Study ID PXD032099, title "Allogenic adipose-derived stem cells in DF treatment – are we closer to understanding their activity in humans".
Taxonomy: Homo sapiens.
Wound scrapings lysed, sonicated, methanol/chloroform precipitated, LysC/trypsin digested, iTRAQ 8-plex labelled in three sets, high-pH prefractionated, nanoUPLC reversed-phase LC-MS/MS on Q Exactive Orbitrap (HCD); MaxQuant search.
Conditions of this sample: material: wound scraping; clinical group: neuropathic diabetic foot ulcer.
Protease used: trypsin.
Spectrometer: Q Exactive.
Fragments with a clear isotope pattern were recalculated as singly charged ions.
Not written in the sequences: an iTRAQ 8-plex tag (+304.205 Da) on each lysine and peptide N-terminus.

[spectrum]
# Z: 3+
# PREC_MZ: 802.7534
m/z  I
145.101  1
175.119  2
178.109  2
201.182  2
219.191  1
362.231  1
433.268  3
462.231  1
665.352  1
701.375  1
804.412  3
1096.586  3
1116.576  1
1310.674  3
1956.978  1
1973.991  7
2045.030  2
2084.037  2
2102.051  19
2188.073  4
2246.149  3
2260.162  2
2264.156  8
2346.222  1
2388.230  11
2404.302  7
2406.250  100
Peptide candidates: unknown